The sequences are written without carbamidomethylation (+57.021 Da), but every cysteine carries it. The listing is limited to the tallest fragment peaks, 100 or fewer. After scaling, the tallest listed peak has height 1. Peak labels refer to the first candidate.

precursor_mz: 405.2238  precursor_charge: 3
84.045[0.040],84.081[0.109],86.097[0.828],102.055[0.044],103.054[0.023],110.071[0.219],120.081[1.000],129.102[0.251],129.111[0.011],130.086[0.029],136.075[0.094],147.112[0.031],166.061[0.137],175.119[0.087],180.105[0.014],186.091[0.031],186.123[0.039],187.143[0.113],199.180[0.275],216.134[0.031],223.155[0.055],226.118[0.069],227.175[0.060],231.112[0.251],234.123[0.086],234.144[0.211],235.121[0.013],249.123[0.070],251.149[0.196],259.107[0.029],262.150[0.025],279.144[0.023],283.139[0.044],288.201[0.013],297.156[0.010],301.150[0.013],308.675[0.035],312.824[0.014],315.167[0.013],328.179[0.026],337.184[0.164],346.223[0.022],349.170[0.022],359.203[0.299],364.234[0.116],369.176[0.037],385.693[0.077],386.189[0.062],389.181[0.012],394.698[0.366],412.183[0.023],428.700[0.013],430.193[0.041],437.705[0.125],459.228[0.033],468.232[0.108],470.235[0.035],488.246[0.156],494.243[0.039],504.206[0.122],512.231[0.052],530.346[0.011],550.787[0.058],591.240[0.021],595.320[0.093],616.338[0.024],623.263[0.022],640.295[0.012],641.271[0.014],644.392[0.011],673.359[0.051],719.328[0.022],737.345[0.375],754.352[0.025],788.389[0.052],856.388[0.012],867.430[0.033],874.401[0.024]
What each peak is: y1 +K = 147.11, y2 +S = 234.14, y3 +N(+0.98) = 349.17, y4 +Y = 512.23, y5 +Q = 640.30, y6 +P = 737.35, y6^2+ = 369.18, y7 +H = 874.40, y7^2+ = 437.71, y8^2+ +I = 494.24, y9^2+ +I = 550.79, b2 +II = 227.18, y1-18 = 129.10, y1-17 = 130.09, y2-18 = 216.13, y5-17 = 623.26, y6-18 = 719.33, y7-18 = 856.39, y7-18^2+ = 428.70, a2 = 199.18, int(IIH) = 364.23, int(PQY) = 389.18, int(PQYN(+0.98)) = 504.21, int(PQYN(+0.98)S) = 591.24, imm. Q-17 = 84.05, imm. K-17 = 84.08, imm. L/I = 86.10, imm. H = 110.07, imm. Y = 136.08
Ranked matches: {"IIIHPQYN(+0.98)SK": 0.99}
PTMs: deamidation on N8
Elemental formula: C56H88N14O16
Monoisotopic mass: 1212.6503 Da
Precursor error: -0.6 ppm
Explained intensity: 44%

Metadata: Source species: Nezara viridula. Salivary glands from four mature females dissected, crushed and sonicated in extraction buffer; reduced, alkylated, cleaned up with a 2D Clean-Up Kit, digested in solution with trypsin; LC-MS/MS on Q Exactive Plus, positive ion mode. Enzyme used for proteolysis: trypsin. Spectra were acquired on Q Exactive Plus.